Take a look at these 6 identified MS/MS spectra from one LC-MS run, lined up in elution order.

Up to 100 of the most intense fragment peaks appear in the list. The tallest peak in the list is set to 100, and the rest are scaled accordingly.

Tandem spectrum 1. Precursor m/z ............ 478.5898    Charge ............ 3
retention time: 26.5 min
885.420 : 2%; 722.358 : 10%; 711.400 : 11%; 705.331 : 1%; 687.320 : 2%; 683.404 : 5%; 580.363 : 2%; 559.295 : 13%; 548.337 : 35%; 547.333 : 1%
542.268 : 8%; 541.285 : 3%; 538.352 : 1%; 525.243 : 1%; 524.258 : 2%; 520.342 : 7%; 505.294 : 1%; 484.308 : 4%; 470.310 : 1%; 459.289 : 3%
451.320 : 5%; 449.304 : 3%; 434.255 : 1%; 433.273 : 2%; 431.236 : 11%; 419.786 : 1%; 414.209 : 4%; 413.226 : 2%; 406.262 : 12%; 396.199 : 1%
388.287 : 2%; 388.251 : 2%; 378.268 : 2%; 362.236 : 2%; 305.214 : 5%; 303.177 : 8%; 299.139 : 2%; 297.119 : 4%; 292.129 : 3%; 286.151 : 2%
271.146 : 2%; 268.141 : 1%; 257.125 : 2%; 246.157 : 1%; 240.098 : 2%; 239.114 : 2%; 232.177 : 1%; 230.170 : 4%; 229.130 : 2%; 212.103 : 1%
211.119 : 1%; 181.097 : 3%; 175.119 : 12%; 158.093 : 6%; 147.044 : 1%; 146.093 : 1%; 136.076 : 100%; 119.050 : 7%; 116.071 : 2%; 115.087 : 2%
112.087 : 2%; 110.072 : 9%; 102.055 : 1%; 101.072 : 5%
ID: (+304.21)-TAAYYQQGAR at M+1
Conf.: 0.99
Close rivals: n/a
Bond coverage: 8 of 9
Observed mass: 1432.748 Da (M+1 peak)
Residues whose order the peaks leave open: none
Interpreted peaks: imm Q (101.072) | imm R-17 (112.087) | imm Y (136.076) | y_1-17 (158.093) | y_1 (175.119) | y_2-17 (229.130) | y_2 (246.157) | internal-QQ (257.125) | y_3-17 (286.151) | internal-YQ (292.129) | y_3 (303.177) | cleaved tag (305.214) | a_1 (378.268) | b_1 (406.262) | y_4-18 (413.226) | y_4-17 (414.209) | y_4 (431.236) | a_2 (449.304) | b_2-18 (459.289) | a_3 (520.342) | y_5-17 (542.268) | b_3 (548.337) | y_5 (559.295) | a_4 (683.404) | y_6-17 (705.331) | b_4 (711.400) | y_6 (722.358) | y_7 (885.420)

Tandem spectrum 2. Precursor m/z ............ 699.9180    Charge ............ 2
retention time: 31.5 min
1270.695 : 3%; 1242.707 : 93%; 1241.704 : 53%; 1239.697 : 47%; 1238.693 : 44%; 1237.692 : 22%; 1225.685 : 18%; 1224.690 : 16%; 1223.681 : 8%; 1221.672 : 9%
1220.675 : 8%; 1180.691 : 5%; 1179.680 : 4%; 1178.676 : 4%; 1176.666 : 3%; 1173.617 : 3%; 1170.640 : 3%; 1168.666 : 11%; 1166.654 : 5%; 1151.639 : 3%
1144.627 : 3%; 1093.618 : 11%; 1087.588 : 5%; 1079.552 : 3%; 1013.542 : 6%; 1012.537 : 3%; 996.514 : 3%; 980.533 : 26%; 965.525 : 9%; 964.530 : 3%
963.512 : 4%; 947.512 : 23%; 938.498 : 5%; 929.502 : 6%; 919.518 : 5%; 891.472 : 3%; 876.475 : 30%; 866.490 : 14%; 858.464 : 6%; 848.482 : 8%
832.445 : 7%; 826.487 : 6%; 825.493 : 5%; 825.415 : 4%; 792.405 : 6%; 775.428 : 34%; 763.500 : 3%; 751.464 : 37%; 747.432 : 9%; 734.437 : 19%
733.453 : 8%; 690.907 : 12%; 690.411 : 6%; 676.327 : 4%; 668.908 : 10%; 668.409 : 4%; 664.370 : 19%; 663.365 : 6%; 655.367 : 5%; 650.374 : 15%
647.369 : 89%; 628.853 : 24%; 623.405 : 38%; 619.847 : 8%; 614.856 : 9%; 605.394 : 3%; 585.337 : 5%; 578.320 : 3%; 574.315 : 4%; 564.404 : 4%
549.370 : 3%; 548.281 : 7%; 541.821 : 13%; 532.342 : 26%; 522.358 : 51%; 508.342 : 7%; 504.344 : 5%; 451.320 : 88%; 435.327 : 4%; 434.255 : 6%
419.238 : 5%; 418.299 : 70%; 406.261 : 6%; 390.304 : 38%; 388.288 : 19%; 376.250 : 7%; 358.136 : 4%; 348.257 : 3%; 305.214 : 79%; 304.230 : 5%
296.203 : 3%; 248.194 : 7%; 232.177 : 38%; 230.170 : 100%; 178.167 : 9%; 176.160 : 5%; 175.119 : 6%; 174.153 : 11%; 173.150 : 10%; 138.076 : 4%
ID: (+304.21)-LNDQTAK(+304.21) at M+1
Conf.: 0.99
Close rivals: n/a
Bond coverage: 6 of 6
Observed mass: 1397.821 Da (M+1 peak)
Residues whose order the peaks leave open: none
Interpreted peaks: cleaved tag (305.214) | internal-NDQ (358.136) | a_1 (390.304) | b_1 (418.299) | y_1 (451.320) | a_2 (504.344) | y_2 (522.358) | b_2 (532.342) | y_3-18 (605.394) | y_3 (623.405) | b_3 (647.369) | precursor-18^2+ (690.411) | precursor-17^2+ (690.907) | y_4-18 (733.453) | y_4-17 (734.437) | a_4 (747.432) | y_4 (751.464) | b_4 (775.428) | y_5-18 (848.482) | b_5-18 (858.464) | y_5 (866.490) | b_5 (876.475) | a_6 (919.518) | b_6-18 (929.502) | b_6 (947.512) | y_6-17 (963.512) | y_6 (980.533)

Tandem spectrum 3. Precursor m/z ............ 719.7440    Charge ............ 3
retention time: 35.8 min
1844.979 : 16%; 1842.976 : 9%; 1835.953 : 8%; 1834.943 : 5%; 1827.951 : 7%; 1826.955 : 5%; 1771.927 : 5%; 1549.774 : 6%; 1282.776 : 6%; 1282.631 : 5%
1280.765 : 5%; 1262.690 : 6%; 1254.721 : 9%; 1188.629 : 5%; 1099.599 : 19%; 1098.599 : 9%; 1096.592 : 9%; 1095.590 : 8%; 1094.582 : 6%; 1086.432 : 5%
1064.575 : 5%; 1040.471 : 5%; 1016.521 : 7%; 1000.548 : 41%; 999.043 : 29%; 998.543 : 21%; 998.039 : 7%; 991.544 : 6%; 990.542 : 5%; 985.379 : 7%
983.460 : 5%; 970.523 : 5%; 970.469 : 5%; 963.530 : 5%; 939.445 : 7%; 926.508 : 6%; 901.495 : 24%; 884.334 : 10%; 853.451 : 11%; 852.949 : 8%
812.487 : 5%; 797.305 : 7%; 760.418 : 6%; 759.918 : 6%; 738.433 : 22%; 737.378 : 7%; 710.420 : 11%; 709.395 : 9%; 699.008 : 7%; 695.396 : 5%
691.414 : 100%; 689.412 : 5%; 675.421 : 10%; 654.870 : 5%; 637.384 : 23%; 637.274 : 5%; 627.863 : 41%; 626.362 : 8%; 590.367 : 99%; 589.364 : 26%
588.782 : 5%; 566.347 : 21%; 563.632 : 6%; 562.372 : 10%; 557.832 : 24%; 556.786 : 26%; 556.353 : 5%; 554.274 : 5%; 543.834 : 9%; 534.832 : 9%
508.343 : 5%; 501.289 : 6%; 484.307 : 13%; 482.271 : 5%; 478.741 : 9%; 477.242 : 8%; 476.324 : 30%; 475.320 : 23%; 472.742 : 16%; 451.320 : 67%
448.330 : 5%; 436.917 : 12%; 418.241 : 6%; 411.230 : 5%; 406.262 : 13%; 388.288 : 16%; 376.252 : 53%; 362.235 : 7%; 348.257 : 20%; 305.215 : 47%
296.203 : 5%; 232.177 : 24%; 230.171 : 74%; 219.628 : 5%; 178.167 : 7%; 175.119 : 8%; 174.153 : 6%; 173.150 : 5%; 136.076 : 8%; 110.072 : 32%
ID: (+304.21)-TK(+304.21)ETADYTADK(+304.21) at M+2
Conf.: 0.99
Close rivals: n/a
Bond coverage: 9 of 10
Observed mass: 2156.210 Da (M+2 peak)
Residues whose order the peaks leave open: K2-E3
Interpreted peaks: imm Y (136.076) | cleaved tag (305.215) | b_1 (406.262) | y_1 (451.320) | b_3^2+ (484.307) | b_4^2+ (534.832) | y_2 (566.347) | b_6^2+ (627.863) | y_3 (637.384) | b_7^2+ (709.395) | y_4 (738.433) | b_8^2+ (759.918) | b_8^2+ 13C (760.418) | b_10^2+ (852.949) | b_10^2+ 13C (853.451) | y_5 (901.495) | y_6 (1016.521) | b_6 (1254.721)

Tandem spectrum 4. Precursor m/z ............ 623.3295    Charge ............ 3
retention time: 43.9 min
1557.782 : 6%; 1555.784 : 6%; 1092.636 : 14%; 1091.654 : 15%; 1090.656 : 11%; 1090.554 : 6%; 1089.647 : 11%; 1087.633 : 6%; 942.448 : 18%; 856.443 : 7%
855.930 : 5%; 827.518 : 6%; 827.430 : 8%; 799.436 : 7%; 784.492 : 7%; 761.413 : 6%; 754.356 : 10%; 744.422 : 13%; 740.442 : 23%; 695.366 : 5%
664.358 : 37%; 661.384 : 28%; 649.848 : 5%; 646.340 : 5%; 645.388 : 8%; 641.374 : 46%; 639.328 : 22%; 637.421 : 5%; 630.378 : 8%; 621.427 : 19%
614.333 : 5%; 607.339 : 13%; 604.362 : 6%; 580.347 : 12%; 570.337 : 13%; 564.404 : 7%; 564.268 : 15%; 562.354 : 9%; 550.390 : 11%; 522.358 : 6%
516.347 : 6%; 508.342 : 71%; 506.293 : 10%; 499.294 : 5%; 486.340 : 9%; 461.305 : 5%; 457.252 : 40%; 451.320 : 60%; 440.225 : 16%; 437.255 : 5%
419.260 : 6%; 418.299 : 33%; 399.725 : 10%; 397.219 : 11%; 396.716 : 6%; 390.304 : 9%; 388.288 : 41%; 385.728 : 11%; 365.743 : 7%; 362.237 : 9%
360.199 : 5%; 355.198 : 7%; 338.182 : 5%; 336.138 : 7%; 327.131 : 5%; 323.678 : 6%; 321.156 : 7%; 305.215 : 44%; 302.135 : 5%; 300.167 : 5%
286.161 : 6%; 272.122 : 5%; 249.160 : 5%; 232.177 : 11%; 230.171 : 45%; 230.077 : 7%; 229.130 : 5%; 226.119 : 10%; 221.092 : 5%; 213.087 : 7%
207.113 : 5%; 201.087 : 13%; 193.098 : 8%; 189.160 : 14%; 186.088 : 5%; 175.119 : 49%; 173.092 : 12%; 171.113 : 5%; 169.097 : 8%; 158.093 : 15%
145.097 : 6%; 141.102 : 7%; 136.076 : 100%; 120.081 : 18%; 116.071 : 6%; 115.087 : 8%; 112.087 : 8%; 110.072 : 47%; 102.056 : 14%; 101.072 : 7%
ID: (+304.21)-GGSTGYDNAVALPAGGR at M+1
Conf.: 0.99
Close rivals: n/a
Bond coverage: 13 of 16
Observed mass: 1866.967 Da (M+1 peak)
Residues whose order the peaks leave open: N8-A9, A14-G16
Interpreted peaks: imm R-17 (112.087) | imm Y (136.076) | y_1-17 (158.093) | y_1 (175.119) | internal-AGG (186.088) | internal-PAG (226.119) | y_5^2+ (229.130) | cleaved tag (305.215) | y_4 (360.199) | b_1 (362.237) | b_2 (419.260) | y_5-17 (440.225) | y_5 (457.252) | b_3 (506.293) | y_6 (570.337) | b_4 (607.339) | y_7 (641.374) | b_5 (664.358) | y_8 (740.442) | b_6 (827.430) | b_7 (942.448)

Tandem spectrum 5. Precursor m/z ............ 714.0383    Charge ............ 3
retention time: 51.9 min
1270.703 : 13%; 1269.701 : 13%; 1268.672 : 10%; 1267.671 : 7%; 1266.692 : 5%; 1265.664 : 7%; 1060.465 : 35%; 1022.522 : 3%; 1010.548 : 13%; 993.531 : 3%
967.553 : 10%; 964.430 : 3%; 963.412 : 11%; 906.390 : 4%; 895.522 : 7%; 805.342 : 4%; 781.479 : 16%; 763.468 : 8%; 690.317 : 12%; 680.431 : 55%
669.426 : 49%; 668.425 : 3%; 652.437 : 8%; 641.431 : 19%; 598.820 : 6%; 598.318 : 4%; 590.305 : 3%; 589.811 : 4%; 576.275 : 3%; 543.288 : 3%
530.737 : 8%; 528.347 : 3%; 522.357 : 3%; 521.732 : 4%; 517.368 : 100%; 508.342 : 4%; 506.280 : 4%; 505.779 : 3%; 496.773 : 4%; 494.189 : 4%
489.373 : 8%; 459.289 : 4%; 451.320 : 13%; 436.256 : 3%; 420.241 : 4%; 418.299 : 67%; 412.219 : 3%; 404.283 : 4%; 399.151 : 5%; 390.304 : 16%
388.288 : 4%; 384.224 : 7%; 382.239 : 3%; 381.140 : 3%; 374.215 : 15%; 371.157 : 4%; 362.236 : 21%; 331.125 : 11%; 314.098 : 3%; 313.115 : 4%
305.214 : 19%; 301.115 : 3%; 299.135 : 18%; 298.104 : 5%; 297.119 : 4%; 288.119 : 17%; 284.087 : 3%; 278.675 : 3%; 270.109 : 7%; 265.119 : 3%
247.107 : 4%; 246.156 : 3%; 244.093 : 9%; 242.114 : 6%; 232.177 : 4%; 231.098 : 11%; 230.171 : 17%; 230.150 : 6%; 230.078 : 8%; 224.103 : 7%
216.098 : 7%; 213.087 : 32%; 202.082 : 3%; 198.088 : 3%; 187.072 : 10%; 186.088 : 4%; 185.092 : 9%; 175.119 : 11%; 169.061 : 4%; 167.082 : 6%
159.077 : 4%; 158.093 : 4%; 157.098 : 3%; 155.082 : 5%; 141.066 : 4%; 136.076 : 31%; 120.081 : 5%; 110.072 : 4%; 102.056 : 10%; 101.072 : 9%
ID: (+304.21)-GPPLPSGGLPGTDNSDQAR
Conf.: 0.99
Close rivals: n/a
Bond coverage: 13 of 18
Observed mass: 2139.093 Da
Peptide ends: one end was not made by the enzyme
Residues whose order the peaks leave open: P3-L4, P5-G8, S15-D16
Interpreted peaks: imm Q (101.072) | y_1-17 (158.093) | y_1 (175.119) | y_2 (246.156) | cleaved tag (305.214) | b_1 (362.236) | y_3 (374.215) | b_2 (459.289) | y_10-18^2+ (521.732) | a_3 (528.347) | y_10^2+ (530.737) | y_5 (576.275) | a_4 (641.431) | b_4 (669.426) | y_6 (690.317) | y_7 (805.342) | y_8 (906.390) | y_9 (963.412) | b_8 (967.553) | y_10 (1060.465)

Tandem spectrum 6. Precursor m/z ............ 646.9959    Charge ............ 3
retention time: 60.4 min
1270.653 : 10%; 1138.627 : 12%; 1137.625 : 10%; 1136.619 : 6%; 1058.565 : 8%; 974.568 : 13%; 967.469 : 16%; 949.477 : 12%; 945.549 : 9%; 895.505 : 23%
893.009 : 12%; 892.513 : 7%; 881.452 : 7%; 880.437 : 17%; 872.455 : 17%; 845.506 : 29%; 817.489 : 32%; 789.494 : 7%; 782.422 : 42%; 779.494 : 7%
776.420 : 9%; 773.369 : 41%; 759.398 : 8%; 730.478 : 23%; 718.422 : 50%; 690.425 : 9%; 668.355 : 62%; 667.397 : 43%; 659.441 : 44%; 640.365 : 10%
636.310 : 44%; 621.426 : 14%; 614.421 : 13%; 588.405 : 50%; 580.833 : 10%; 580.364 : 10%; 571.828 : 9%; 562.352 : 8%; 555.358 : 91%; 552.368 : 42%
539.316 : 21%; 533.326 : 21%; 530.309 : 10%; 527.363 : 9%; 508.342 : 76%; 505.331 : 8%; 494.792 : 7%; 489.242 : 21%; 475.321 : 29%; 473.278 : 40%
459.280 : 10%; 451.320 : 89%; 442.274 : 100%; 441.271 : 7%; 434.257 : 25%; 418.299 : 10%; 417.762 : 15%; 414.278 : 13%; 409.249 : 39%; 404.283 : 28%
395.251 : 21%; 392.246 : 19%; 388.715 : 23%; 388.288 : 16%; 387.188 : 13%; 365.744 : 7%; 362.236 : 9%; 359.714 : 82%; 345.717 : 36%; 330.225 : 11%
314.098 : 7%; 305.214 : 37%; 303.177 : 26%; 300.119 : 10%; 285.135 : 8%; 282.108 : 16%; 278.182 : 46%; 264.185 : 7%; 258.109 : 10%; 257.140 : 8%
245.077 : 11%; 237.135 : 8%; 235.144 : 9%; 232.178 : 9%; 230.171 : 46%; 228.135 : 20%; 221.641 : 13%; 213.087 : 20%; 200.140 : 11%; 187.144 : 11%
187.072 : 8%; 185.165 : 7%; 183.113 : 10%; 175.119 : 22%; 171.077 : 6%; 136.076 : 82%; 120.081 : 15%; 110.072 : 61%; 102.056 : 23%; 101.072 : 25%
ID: (+304.21)-SFEPDSVVHFGEQR at M+1
Conf.: 0.99
Close rivals: n/a
Bond coverage: 10 of 13
Observed mass: 1937.966 Da (M+1 peak)
Residues whose order the peaks leave open: P4-D5, G11-E12
Interpreted peaks: imm Q (101.072) | imm E (102.056) | imm H (110.072) | imm F (120.081) | y_1 (175.119) | y_2 (303.177) | cleaved tag (305.214) | y_6^2+ (387.188) | b_1 (392.246) | y_4 (489.242) | b_2 (539.316) | y_5 (636.310) | a_3 (640.365) | b_3 (668.355) | y_6 (773.369) | b_5 (880.437) | b_6 (967.469)

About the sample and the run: The material is from Arabidopsis thaliana. Sample conditions: material: seedlings; medium: MS solid medium. Cleavage enzyme: trypsin. Instrument = Q Exactive HF; fragmentation = HCD.